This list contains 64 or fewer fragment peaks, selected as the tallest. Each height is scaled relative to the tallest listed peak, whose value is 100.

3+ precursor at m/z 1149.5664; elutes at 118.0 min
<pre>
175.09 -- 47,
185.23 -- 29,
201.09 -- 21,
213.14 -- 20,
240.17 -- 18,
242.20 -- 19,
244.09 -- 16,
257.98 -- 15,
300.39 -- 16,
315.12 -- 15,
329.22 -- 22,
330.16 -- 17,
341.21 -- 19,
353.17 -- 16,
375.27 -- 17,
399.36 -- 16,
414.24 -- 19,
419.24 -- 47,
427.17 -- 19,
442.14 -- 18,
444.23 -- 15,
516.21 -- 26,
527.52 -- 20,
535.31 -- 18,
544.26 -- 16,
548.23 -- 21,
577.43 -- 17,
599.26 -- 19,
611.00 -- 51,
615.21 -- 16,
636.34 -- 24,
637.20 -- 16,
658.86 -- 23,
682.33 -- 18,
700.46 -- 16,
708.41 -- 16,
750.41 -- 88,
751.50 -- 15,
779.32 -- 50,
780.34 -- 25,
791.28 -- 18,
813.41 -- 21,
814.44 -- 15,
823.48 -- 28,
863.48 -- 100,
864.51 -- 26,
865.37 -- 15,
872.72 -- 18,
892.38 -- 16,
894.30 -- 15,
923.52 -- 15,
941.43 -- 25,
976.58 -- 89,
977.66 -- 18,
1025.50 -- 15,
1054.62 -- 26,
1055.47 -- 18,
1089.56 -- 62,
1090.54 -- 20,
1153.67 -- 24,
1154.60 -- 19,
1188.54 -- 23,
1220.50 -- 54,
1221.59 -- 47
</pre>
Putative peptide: IVPAATEETLQLVADQLGVYDPC[Carbamidomethyl]AIAC[Carbamidomethyl]EPFR [high, 90%]
Modifications: carbamidomethylation on C23 and carbamidomethylation on C27
Chemical formula: C152H240N38O49S2
Bond coverage: 10 of 30
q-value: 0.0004
Assigned peaks:
175.09  y1
419.24  y3
548.23  y4
708.41  y5
779.32  y6
892.38  y7
1220.50  y10
611.00  y10++
213.14  b2
682.33  b7
1025.50  b10
535.31  b6-H2O
185.23  a2
1153.67  b11 or b22-H2O++
780.34  y6 isotope
1221.59  y10 isotope

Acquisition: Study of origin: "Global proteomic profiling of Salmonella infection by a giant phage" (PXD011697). Experimental condition: organism: Salmonella enterica serovar Typhimurium; material: cells; medium: M9CA medium with glucose. enzyme=trypsin. Acquisition instrument: Orbitrap Fusion Lumos. MS2 resolution: low (0.5 m/z tolerance).